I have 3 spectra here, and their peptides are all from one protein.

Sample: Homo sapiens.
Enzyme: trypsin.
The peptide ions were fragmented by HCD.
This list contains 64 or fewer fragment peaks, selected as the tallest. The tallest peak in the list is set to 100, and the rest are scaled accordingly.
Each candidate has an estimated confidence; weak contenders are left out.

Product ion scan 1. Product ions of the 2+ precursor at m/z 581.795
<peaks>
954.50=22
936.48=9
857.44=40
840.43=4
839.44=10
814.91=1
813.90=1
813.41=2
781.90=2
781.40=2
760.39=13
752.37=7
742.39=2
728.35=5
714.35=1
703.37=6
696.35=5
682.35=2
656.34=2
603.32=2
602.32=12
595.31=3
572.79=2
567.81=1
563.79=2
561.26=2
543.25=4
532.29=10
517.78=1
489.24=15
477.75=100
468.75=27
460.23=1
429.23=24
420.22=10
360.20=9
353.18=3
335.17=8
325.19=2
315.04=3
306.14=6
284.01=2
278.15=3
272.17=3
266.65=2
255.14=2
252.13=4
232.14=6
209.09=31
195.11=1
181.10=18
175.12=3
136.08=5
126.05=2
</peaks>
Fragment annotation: y1 +R = 175.12, y2 +G = 232.14, y3 +Q = 360.20, y4 +E = 489.24, y5 +L = 602.32, y6 +T = 703.37, y7 +G = 760.39, y8 +P = 857.44, y8^2 = 429.23, y9 +P = 954.50, y9^2 = 477.75, b2 +[Gln->pyro-Glu]-QP = 209.09, b3 +P = 306.14, b6 +PGT = 561.26, y7-H2O = 742.39, y8-H2O = 839.44, y8-NH3 = 840.43, y8-H2O^2 = 420.22, y9-H2O = 936.48, y9-H2O^2 = 468.75, b6-H2O = 543.25, b7-H2O = 656.34, a2 = 181.10, a3 = 278.15, precursor-H2O^2 = 572.79, int(PP) = 195.11, int(PPG) = 252.13, int(PPGT) = 353.18, int(PPGTLE) = 595.31
Potential peptides:
* [Gln->pyro-Glu]-QPPPGTLEQGR (prob. 99%)

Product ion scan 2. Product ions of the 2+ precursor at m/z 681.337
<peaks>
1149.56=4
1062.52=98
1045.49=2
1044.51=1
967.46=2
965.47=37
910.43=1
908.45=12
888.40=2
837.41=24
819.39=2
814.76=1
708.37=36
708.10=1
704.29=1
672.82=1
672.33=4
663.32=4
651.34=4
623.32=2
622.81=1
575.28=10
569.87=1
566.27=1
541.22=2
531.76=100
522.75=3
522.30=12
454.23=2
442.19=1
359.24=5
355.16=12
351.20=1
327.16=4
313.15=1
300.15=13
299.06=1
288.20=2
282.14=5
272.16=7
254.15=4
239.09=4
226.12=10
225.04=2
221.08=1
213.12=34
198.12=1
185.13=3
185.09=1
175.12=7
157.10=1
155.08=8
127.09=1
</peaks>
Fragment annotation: y1 +R = 175.12, y2 +L = 288.20, y3 +A = 359.24, y4 +Y = 522.30, y5 +E = 651.34, y6 +G = 708.37, y7 +E = 837.41, y8 +A = 908.45, y9 +G = 965.47, y10 +P = 1062.52, y10^2 = 531.76, y11 +S = 1149.56, y11^2 = 575.28, b2 +[Acetyl]-GL = 213.12, b3 +S = 300.15, b5 +PG = 454.23, y7-H2O = 819.39, y10-H2O = 1044.51, y10-NH3 = 1045.49, y10-H2O^2 = 522.75, y11-H2O^2 = 566.27, y12-H2O^2 = 622.81, b3-H2O = 282.14, a2 = 185.13, a3 = 272.16, precursor-H2O^2 = 672.33, precursor-NH3^2 = 672.82, int(PG-CO) = 127.09, int(PG) = 155.08, int(SP-CO) = 157.10, int(SP) = 185.09, int(PGA) = 226.12, int(SPGA) = 313.15, int(PGAE) = 355.16, int(PGAEGE) = 541.22, y12-H2O^2 iso1 = 623.32
Potential peptides:
* [Acetyl]-GLSPGAEGEYALR (prob. 99%)

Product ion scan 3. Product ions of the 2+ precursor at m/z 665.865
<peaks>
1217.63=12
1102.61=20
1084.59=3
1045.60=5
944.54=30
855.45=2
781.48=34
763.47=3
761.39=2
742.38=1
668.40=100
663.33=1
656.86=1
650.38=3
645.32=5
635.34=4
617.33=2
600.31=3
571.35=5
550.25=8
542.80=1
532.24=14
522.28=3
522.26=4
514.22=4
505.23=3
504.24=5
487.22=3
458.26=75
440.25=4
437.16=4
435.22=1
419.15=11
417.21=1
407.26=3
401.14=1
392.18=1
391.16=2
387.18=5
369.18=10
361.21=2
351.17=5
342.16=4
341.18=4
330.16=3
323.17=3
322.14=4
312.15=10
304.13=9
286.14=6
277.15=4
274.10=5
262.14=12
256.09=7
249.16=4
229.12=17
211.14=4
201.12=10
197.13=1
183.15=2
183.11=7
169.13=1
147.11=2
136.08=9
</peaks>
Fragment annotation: y1 +K = 147.11, y2 +D = 262.14, y3 +V = 361.21, y4 +P = 458.26, y5 +L = 571.35, y6 +P = 668.40, y7 +L = 781.48, y8 +Y = 944.54, y9 +T = 1045.60, y10 +G = 1102.61, y11 +D = 1217.63, b2 +LD = 229.12, b3 +G = 286.14, b4 +T = 387.18, b5 +Y = 550.25, b6 +L = 663.33, y4-H2O = 440.25, y6-H2O = 650.38, y7-H2O = 763.47, y10-H2O = 1084.59, y10-H2O^2 = 542.80, b4-H2O = 369.18, b5-H2O = 532.24, b6-H2O = 645.32, b8-H2O = 855.45, a2 = 201.12, a6 = 635.34, precursor-H2O^2 = 656.86, int(PV-CO) = 169.13, int(LP-CO) = 183.15, int(PV) = 197.13, int(LP) = 211.14, int(YL-CO) = 249.16, int(DGT-H2O) = 256.09, int(DGT) = 274.10, int(YL) = 277.15, int(GTY-H2O) = 304.13, int(PVD) = 312.15, int(GTY) = 322.14, int(PLPV) = 407.26, int(GTYL) = 435.22, int(DGTY) = 437.16, imm Y = 136.08
Potential peptides:
* LDGTYLPLPVDK (prob. 99%)

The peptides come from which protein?
Phospholipase A and acyltransferase 5 (PLAAT5, Q96KN8).

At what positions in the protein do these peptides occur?
GLSPGAEGEYALR (2-14), QPPPGTLEQGR (75-85), LDGTYLPLPVDK (200-211).

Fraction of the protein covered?
Coverage: 36 of 279 residues, 13%.